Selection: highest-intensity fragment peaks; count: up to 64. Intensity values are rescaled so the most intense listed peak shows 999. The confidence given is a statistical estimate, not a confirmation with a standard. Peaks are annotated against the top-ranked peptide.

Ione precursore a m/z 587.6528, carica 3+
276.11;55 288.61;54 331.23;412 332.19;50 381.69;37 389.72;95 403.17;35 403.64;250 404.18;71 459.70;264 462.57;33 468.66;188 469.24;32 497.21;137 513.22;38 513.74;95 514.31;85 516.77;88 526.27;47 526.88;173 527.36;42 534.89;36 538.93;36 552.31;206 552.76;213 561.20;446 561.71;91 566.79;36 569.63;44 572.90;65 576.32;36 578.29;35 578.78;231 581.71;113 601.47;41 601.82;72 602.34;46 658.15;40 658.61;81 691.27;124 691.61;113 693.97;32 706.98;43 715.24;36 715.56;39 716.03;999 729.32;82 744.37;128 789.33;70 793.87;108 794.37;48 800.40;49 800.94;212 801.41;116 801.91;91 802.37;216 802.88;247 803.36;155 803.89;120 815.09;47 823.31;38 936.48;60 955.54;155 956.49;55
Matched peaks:
- 331.23: y3
- 729.32: y7
- 955.54: y9
- 576.32: b2
- 403.64: b4^2+
- 516.77: b6^2+
- 552.76: b7^2+
- 601.82: b8^2+
- 658.61: b9^2+
- 716.03: b10^2+
- 744.37: b11^2+
- 793.87: b12^2+
- 581.71: precursor-18^3+
- 956.49: y9 isotope
Rank 1: [TMTpro]-RDTEPEAVIDGVR, probability 0.99
PTMs: a TMTpro tag on the N-terminus; Formula: C68[13C]7H126N20[15N]2O26; Calculated mass: 1759.9389 Da; Error: -1.3 ppm; Cleavages seen: 9 of 12; Observed mass: 1759.937 Da; Stretches of unproven order: R1-D2, T3-E4, P5-E6

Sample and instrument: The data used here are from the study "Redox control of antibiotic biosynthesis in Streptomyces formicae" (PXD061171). The sample was prepared from Streptomyces formicae. Conditions of this sample: material: whole-cell biomass; medium: SFM agar; time: 5 days growth. The peptides result from digestion with trypsin. Acquisition: CID on Orbitrap Eclipse. Low-resolution MS/MS; allow 0.5 m/z on fragment masses.